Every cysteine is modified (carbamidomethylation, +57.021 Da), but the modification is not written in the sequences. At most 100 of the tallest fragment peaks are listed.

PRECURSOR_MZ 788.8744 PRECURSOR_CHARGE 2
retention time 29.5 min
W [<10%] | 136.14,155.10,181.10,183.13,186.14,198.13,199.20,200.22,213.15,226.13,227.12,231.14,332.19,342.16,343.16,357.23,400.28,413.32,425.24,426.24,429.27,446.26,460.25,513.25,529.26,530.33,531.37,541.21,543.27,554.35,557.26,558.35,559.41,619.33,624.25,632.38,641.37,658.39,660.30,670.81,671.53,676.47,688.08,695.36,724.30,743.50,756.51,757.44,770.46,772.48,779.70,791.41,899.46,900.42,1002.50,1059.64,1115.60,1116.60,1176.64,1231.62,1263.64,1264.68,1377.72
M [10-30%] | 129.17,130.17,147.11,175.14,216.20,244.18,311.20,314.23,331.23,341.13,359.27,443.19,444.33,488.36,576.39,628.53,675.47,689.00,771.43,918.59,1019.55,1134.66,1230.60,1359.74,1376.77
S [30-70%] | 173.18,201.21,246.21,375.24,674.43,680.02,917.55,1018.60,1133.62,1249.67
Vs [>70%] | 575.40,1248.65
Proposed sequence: LSQDDTENVSIEAR, very high
Modifications: none | Formula: C63H105N19O28 | Calculated monoisotopic mass: 1575.7376 Da | Precursor error: -2.2 ppm | Intensity explained: 61% | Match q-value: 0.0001 | Neutral mass: 1575.734 Da
Identified fragments: {"y5": 575.40, "y11": 1248.65, "y9": 1018.60, "y10": 1133.62, "y8": 917.55, "y2": 246.21, "y12-H2O^2": 680.02, "y11 iso1": 1249.67, "y3": 375.24, "y6": 674.43, "a2": 173.18, "b2": 201.21, "y1": 175.14, "y9 iso1": 1019.55, "y5 iso1": 576.39, "y10 iso1": 1134.66, "y8 iso1": 918.59, "y4": 488.36, "b7-H2O or y7-NH3": 771.43, "y12": 1376.77, "y12^2": 689.00, "y6 iso1": 675.47, "b3-H2O": 311.20, "y11-H2O": 1230.60, "b2-H2O": 183.13, "a5": 531.37, "a6": 632.38, "y3-H2O": 357.23, "y10-H2O": 1115.60, "b5-H2O": 541.21, "b9": 1002.50, "b6": 660.30, "y7-H2O": 770.46, "y12 iso1": 1377.72}

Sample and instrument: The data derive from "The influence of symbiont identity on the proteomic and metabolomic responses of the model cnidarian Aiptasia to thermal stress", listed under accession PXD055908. Sample species: Exaiptasia diaphana. The sample: material: host tissue fraction (symbionts removed). Proteolysis was carried out with trypsin. The instrument in this experiment was Orbitrap Fusion Lumos; ions were fragmented by HCD. Expect fragment mass errors of up to 0.5 m/z.